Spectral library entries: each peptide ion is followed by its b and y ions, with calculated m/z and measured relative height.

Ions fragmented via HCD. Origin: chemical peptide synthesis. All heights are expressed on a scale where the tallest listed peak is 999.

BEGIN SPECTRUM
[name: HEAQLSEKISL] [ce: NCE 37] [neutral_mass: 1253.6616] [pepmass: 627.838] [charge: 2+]
m/e, height, annotation
1117.610, 30, y10
1036.542, 30, b9
988.567, 70, y9
923.458, 310, b8
795.363, 729, b7
789.472, 30, y7
676.388, 40, y6
666.321, 290, b6
589.356, 30, y5
579.289, 549, b5
562.291, 100, b10^2
518.775, 240, b9^2
466.204, 500, b4
460.313, 150, y4
459.269, 30, y8^2
338.146, 200, b3
332.218, 20, y3
267.109, 999, b2
219.134, 340, y2
132.102, 120, y1
110.071, 969, immonium H
END SPECTRUM

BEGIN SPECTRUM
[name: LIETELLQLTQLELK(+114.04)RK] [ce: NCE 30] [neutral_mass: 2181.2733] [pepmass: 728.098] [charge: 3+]
m/e, height, annotation
1370.811, 30, y10
1242.753, 60, y9
1129.669, 100, y8
1035.102, 80, y16^2
1028.621, 30, y7
978.560, 999, y15^2
940.535, 20, b8
914.039, 400, y14^2
900.562, 50, y6
863.515, 190, y13^2
798.993, 230, y12^2
787.478, 70, y5
742.451, 240, y11^2
699.392, 20, b6
685.909, 150, y10^2
658.436, 40, y4
621.880, 90, y9^2
586.308, 120, b5
565.338, 60, y8^2
545.352, 20, y3
457.266, 30, b4
394.243, 10, y5^2
356.218, 70, b3
227.175, 280, b2
147.113, 50, y1
END SPECTRUM

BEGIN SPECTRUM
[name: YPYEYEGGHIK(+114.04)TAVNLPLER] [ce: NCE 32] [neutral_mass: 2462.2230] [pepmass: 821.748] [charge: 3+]
m/e, height, annotation
1367.801, 230, y11
1254.716, 719, y10
1150.587, 220, y19^2
1102.061, 999, y18^2
1096.437, 140, b9
1020.529, 839, y17^2
1012.579, 979, y9
956.008, 659, y16^2
911.531, 549, y8
874.476, 320, y15^2
845.335, 80, b6
840.494, 450, y7
809.955, 230, y14^2
752.933, 230, y12^2
741.425, 500, y6
726.333, 80, b11^2
684.404, 90, y11^2
627.862, 70, y10^2
627.382, 190, y5
553.229, 310, b4
548.722, 180, b9^2
514.298, 719, y4
424.187, 160, b3
261.123, 779, b2
175.119, 270, y1
END SPECTRUM

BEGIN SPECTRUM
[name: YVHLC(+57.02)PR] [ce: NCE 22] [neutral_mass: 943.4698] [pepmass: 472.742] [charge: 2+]
m/e, height, annotation
682.345, 240, y5
673.313, 20, b5
545.286, 220, y4
513.282, 30, b4
432.202, 100, y3
400.198, 150, b3
391.211, 110, y6^2
341.676, 999, y5^2
272.172, 40, y2
263.139, 60, b2
175.119, 20, y1
END SPECTRUM

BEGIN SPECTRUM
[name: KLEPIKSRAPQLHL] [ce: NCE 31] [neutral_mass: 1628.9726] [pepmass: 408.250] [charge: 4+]
m/e, height, annotation
1049.621, 24, y9
921.526, 24, y8
694.904, 47, y12^2
681.417, 141, b12^2
678.393, 24, y6
630.383, 952, y11^2
624.875, 129, b11^2
607.356, 59, y5
581.856, 141, y10^2
581.366, 35, b5
525.314, 999, y9^2
501.300, 223, y13^3
500.300, 35, b13^3
468.282, 176, b4
463.605, 47, y12^3
461.267, 670, y8^2
454.614, 24, b12^3
420.591, 846, y11^3
417.751, 24, y7^2
416.919, 35, b11^3
388.240, 12, y10^3
382.245, 59, y3
374.233, 35, b10^3
371.229, 235, b3
350.545, 59, y9^3
304.182, 12, y5^2
269.161, 317, y2
242.186, 47, b2
132.102, 400, y1
END SPECTRUM

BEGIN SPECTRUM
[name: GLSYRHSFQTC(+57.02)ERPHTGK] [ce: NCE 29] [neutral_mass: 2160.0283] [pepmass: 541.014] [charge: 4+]
m/e, height, annotation
724.341, 59, y12^2
714.368, 20, b6
680.825, 59, y11^2
672.315, 78, b17^3
664.315, 999, y16^3
653.308, 39, b16^3
635.304, 78, y15^3
619.625, 39, b15^3
607.291, 78, y10^2
580.950, 39, y14^3
543.261, 59, y9^2
538.767, 39, b9^2
483.230, 20, y12^3
474.738, 20, b8^2
401.204, 59, b7^2
357.688, 59, b6^2
305.182, 39, y3
204.134, 39, y2
171.113, 78, b2
147.113, 59, y1
END SPECTRUM

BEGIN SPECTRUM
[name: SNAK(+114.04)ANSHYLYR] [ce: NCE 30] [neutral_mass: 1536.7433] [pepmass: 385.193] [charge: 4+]
m/e, height, annotation
1023.501, 90, y8
952.464, 80, y7
838.421, 210, y6
751.389, 250, y5
633.323, 50, y9^2
614.330, 979, y4
512.254, 999, y8^2
476.735, 280, y7^2
451.266, 460, y3
446.230, 50, y10^3
419.714, 370, y6^2
376.198, 370, y5^2
338.182, 290, y2
273.119, 150, b3
258.132, 30, b4^2
202.082, 330, b2
175.119, 270, y1
END SPECTRUM

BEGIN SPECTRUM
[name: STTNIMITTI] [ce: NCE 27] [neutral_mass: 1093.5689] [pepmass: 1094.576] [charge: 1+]
m/e, height, annotation
862.434, 190, b8
761.386, 529, b7
648.302, 689, b6
578.322, 120, y5
517.262, 999, b5
404.178, 310, b4
334.197, 80, y3
END SPECTRUM

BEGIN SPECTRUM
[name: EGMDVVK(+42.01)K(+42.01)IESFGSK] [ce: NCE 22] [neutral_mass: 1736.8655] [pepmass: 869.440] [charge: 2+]
m/e, height, annotation
1591.767, 20, b14
1504.735, 20, b13
1447.714, 30, b12
1420.768, 100, y12
1305.741, 120, y11
1300.645, 70, b11
1213.613, 170, b10
1206.673, 719, y10
1107.604, 999, y9
1084.571, 230, b9
971.487, 220, b8
937.499, 779, y8
804.919, 30, y14^2
801.381, 240, b7
776.408, 90, y13^2
767.393, 529, y7
710.888, 90, y12^2
654.309, 579, y6
653.374, 60, y11^2
631.276, 290, b6
603.840, 100, y10^2
554.306, 70, y9^2
532.207, 320, b5
525.267, 509, y5
438.235, 200, y4
433.139, 140, b4
318.112, 40, b3
291.166, 350, y3
234.145, 90, y2
187.071, 20, b2
147.113, 60, y1
END SPECTRUM

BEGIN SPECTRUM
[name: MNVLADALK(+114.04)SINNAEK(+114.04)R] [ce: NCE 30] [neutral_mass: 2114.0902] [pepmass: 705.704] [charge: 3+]
m/e, height, annotation
1400.760, 20, y10
1287.676, 160, y9
1045.538, 569, y8
992.532, 70, y16^2
958.506, 190, y7
935.511, 210, y15^2
885.977, 450, y14^2
845.422, 440, y6
829.434, 509, y13^2
828.428, 60, b8
793.916, 220, y12^2
785.406, 60, b14^2
736.402, 130, y11^2
731.379, 200, y5
715.344, 20, b7
700.884, 120, y10^2
692.866, 20, b12^2
644.342, 210, y9^2
617.337, 130, y4
546.299, 100, y3
529.280, 30, b5
458.243, 50, b4
423.215, 10, y6^2
417.257, 110, y2
345.159, 509, b3
246.091, 999, b2
175.119, 100, y1
END SPECTRUM

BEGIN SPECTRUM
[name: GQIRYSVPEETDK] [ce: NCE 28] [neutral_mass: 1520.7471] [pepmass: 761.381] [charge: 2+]
m/e, height, annotation
1375.649, 340, b12
1260.622, 180, b11
1159.574, 310, b10
1067.489, 70, y9
1030.532, 240, b9
904.426, 40, y8
817.394, 40, y7
804.436, 999, b7
718.325, 799, y6
705.368, 80, b6
688.328, 30, b12^2
630.815, 30, b11^2
618.336, 30, b5
492.230, 220, y4
455.272, 60, b4
363.187, 320, y3
262.140, 240, y2
186.087, 60, b2
147.113, 240, y1
END SPECTRUM

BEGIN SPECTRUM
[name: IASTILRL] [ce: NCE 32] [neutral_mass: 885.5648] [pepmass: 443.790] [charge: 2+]
m/e, height, annotation
773.488, 579, y7
755.477, 100, b7
702.451, 999, y6
615.419, 150, y5
514.371, 170, y4
401.287, 150, y3
378.242, 20, b7^2
288.203, 50, y2
272.160, 10, b3
185.128, 270, b2
132.102, 20, y1
END SPECTRUM

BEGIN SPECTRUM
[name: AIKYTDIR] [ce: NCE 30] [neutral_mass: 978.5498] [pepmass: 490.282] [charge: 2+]
m/e, height, annotation
795.436, 559, y6
692.361, 190, b6
667.341, 839, y5
504.278, 200, y4
476.287, 80, b4
454.764, 130, y7^2
403.230, 50, y3
398.222, 549, y6^2
313.223, 30, b3
288.203, 999, y2
185.128, 110, b2
175.119, 40, y1
END SPECTRUM